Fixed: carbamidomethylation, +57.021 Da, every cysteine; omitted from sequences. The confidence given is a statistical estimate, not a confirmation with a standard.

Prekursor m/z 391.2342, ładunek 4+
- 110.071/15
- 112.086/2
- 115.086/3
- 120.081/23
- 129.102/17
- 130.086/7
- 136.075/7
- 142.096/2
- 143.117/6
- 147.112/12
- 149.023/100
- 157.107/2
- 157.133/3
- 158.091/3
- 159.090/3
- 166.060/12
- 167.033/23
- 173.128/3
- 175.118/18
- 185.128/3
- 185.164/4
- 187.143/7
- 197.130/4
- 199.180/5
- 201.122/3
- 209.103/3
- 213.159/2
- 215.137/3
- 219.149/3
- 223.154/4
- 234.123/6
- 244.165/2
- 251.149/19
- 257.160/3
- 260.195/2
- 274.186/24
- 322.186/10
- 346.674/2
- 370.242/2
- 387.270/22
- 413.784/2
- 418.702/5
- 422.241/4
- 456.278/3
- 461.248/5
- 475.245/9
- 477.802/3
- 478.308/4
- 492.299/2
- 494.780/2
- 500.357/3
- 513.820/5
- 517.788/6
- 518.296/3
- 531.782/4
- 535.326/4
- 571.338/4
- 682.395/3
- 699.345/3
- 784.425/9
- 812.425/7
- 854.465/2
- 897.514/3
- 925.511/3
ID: IHAVDAERGLLLVR
Conf.: 0.99
Modifications: none | Theoretical neutral mass: 1560.9100 Da | Precursor error: -1.5 ppm | Matched intensity: 32% | Backbone bonds with an ion: 11 of 13 | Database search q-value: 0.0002
Peak annotations:
175.12 → y1
274.19 → y2
387.27 → y3
500.36 → y4
413.78 → y7++
478.31 → y8++
513.82 → y9++
571.34 → y10++
251.15 → b2
322.19 → b3
475.25 → b9++
531.78 → b10++
157.11 → y1-H2O
158.09 → y1-NH3
257.16 → y2-NH3
370.24 → y3-NH3
223.15 → a2
110.07 → imm. H
112.09 → imm. R-NH3

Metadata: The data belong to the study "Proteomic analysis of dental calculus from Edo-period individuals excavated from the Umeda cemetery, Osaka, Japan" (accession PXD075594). Calculus (<10 mg) decalcified with EDTA (Tryps-IN protocol); EDTA supernatant and washed pellet fractions digested with trypsin and Lys-C, C18 StageTip cleanup; LC-MS/MS on Orbitrap Q Exactive Plus. The digestion used trypsin. The peptide ions were fragmented by HCD; the mass spectrometer was Q Exactive Plus.